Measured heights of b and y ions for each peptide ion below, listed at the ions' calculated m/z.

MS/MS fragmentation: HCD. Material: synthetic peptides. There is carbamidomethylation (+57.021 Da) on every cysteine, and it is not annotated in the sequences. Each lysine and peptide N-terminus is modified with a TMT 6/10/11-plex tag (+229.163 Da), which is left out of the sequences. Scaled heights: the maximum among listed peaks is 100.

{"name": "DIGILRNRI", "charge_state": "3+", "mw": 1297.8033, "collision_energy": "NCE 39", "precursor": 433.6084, "moz": [515.303, 421.272, 345.197, 477.814, 458.281, 628.387, 402.246, 449.290, 506.311, 279.677, 288.203, 336.219, 558.347, 741.471], "abundance": [100.0, 58.0, 34.0, 20.0, 18.0, 17.0, 9.0, 6.0, 6.0, 3.0, 2.0, 2.0, 2.0, 2.0], "annotation": ["b3", "y7++", "b1", "y8++", "b2", "b4", "y3", "b6++", "b7++", "y4++", "y2", "y5++", "y4", "b5"]}

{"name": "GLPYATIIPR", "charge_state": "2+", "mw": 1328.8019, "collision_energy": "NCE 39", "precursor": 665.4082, "moz": [930.541, 400.276, 287.192, 832.477, 272.172, 945.561, 731.429, 175.119, 833.488, 660.392, 670.425, 1058.645, 385.256, 498.340, 599.388, 1043.625, 417.248, 497.328], "abundance": [100.0, 95.0, 74.0, 55.0, 48.0, 35.0, 31.0, 26.0, 26.0, 23.0, 13.0, 12.0, 10.0, 10.0, 9.0, 7.0, 5.0, 3.0], "annotation": ["y8", "b2", "b1", "b6", "y2", "b7", "b5", "y1", "y7", "b4", "y6", "b8", "y3", "y4", "y5", "y9", "y7++", "b3"]}

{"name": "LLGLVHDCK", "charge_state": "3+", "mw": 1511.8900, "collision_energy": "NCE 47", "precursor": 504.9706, "moz": [513.360, 343.254, 626.444, 536.306, 651.333, 456.338, 376.276, 394.700, 725.512, 788.392, 489.303], "abundance": [100.0, 43.0, 39.0, 35.0, 25.0, 24.0, 18.0, 12.0, 7.0, 5.0, 1.0], "annotation": ["b3", "b1", "b4", "y2", "y3", "b2", "y1", "y4++", "b5", "y4", "b7++"]}

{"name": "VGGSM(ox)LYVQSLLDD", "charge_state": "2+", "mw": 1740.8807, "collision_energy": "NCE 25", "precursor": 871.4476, "moz": [953.496, 1052.565, 790.433, 1180.623, 362.156, 690.330, 677.349, 562.272, 1380.740, 249.072, 475.240, 1267.655, 329.239, 789.399], "abundance": [100.0, 81.0, 58.3, 38.0, 26.6, 19.0, 16.5, 15.2, 15.2, 12.7, 10.1, 10.1, 6.3, 6.3], "annotation": ["b7", "b8", "b6", "b9", "y3", "y6", "b5", "y5", "b11", "y2", "y4", "b10", "b1", "y7"]}

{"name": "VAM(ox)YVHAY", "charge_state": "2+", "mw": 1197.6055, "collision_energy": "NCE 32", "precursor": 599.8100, "moz": [809.443, 473.755, 710.374, 390.177, 547.311, 509.273, 253.118, 329.239, 400.276, 182.081, 946.502, 489.246, 870.381, 652.309], "abundance": [100.0, 90.0, 63.0, 34.0, 26.0, 24.0, 6.0, 5.0, 5.0, 4.0, 3.0, 2.0, 2.0, 1.0], "annotation": ["b5", "b6++", "b4", "y3", "b3", "b7++", "y2", "b1", "b2", "y1", "b6", "y4", "y7", "y5"]}

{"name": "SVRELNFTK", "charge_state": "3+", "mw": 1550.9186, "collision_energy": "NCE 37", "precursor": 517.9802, "moz": [477.323, 376.276, 624.392, 416.271, 738.435, 286.690, 351.211, 464.774, 317.202, 588.832, 851.519], "abundance": [100.0, 80.0, 50.0, 30.0, 30.0, 20.0, 20.0, 20.0, 10.0, 10.0, 10.0], "annotation": ["y2", "y1", "y3", "b2", "y4", "b3++", "b4++", "b6++", "b1", "b8++", "y5"]}

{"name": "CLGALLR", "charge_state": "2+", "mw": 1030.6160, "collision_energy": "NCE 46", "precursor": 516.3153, "moz": [175.119, 631.344, 560.306, 390.201, 503.285, 642.430, 744.428, 529.346, 288.203, 401.287, 472.324], "abundance": [100.0, 100.0, 87.0, 44.0, 18.0, 16.0, 14.0, 11.0, 10.0, 3.0, 2.0], "annotation": ["y1", "b4", "b3", "b1", "b2", "y6", "b5", "y5", "y2", "y3", "y4"]}

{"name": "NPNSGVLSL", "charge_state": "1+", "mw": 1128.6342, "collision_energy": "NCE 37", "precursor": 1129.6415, "moz": [344.213, 699.362, 798.431, 555.309, 441.266, 642.341, 911.515, 786.436, 998.547, 219.134], "abundance": [100.0, 44.0, 25.0, 22.0, 13.0, 13.0, 9.0, 3.0, 3.0, 2.0], "annotation": ["b1", "b5", "b6", "b3", "b2", "b4", "b7", "y8", "b8", "y2"]}

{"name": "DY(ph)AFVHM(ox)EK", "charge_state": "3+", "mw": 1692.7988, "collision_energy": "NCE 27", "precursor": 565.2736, "moz": [395.210, 521.733, 905.401, 652.354, 505.318, 806.332, 595.251, 444.744, 376.276, 659.264, 659.772, 789.413, 326.681, 345.197, 675.312, 1042.460], "abundance": [100.0, 90.0, 65.0, 54.0, 41.0, 33.0, 24.0, 19.0, 18.0, 10.0, 7.0, 7.0, 5.0, 4.0, 3.0, 3.0], "annotation": ["y4++", "b6++", "b5", "y3", "y2", "b4", "b7++", "y5++", "y1", "b3", "b8++", "y4", "y3++", "b1", "y8++", "b6"]}

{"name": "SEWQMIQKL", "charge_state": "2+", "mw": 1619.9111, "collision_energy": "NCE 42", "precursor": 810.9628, "moz": [446.245, 760.383, 891.423, 317.202, 632.324, 617.418, 489.360, 730.502, 1004.507, 861.543, 1132.566, 989.602, 1175.681, 745.416, 1304.723, 588.344], "abundance": [100.0, 99.0, 57.0, 45.0, 45.0, 43.0, 40.0, 19.0, 19.0, 17.0, 11.0, 7.0, 5.0, 3.0, 3.0, 2.0], "annotation": ["b2", "b4", "b5", "b1", "b3", "y3", "y2", "y4", "b6", "y5", "b7", "y6", "y7", "b8++", "y8", "y7++"]}

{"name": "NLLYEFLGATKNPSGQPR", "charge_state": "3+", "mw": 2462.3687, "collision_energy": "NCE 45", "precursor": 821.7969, "moz": [344.213, 457.297, 570.381, 862.487, 175.119, 733.445, 641.337, 272.172, 1009.556, 1341.744, 755.379, 671.375, 1122.640, 1112.637, 1179.661, 1213.685, 1454.828, 544.284, 400.230, 556.822, 607.346, 801.452, 865.973, 1250.698, 1284.722, 1601.896, 727.917, 912.027, 1096.609, 1730.939, 642.865], "abundance": [100.0, 82.0, 76.0, 52.0, 36.0, 35.0, 34.0, 22.0, 19.0, 16.0, 13.0, 6.0, 6.0, 5.0, 5.0, 5.0, 5.0, 4.0, 3.0, 3.0, 3.0, 3.0, 3.0, 3.0, 3.0, 3.0, 2.0, 2.0, 2.0, 2.0, 1.0], "annotation": ["b1", "b2", "b3", "b5", "y1", "b4", "y6", "y2", "b6", "y11", "y7", "y11++", "b7", "y8", "b8", "y9", "y12", "y5", "y3", "y8++", "y9++", "y13++", "y14++", "b9", "y10", "y13", "y12++", "b12++", "b16++", "y14", "y10++"]}

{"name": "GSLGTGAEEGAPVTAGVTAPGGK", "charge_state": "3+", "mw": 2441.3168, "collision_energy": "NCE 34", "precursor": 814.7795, "moz": [587.371, 1159.579, 759.456, 658.409, 294.189, 915.546, 1088.542, 490.319, 773.435, 902.478, 1031.521, 1355.700, 433.297, 645.377, 702.398, 858.525, 986.583, 1087.631, 1283.752, 376.276, 458.277, 487.308, 544.329, 642.380, 1456.748], "abundance": [100.0, 53.0, 24.0, 16.0, 10.0, 10.0, 8.0, 7.0, 7.0, 6.0, 6.0, 5.0, 4.0, 3.0, 3.0, 3.0, 3.0, 3.0, 3.0, 2.0, 2.0, 2.0, 2.0, 1.0, 1.0], "annotation": ["y4", "b11", "y6", "y5", "y4++", "y8", "b10", "y3", "b7", "b8", "b9", "b13", "y2", "b5", "b6", "y7", "y9", "y10", "y12", "y1", "y8++", "b3", "b4", "y12++", "b14"]}

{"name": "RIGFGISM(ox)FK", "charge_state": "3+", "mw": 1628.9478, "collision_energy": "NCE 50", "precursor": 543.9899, "moz": [376.276, 523.344, 380.737, 760.467, 386.271, 193.639, 703.445, 480.795, 278.692, 352.226, 437.279, 556.377, 960.583, 873.551, 499.355, 250.181, 262.176], "abundance": [100.0, 74.0, 53.0, 45.0, 32.0, 22.0, 16.0, 14.0, 11.0, 10.0, 10.0, 9.0, 8.0, 7.0, 3.0, 2.0, 1.0], "annotation": ["y1", "y2", "b5++", "b5", "b1", "b1++", "b4", "b7++", "b3++", "b4++", "b6++", "b3", "b7", "b6", "b2", "b2++", "y2++"]}

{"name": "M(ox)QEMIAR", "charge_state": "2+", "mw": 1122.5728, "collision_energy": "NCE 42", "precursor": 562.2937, "moz": [175.119, 490.281, 747.382, 634.307, 765.347, 246.156, 619.323, 359.240, 505.264, 377.206, 878.431], "abundance": [100.0, 28.0, 22.0, 13.0, 11.0, 9.0, 9.0, 5.0, 5.0, 4.0, 3.0], "annotation": ["y1", "y4", "y6", "b3", "b4", "y2", "y5", "y3", "b2", "b1", "b5"]}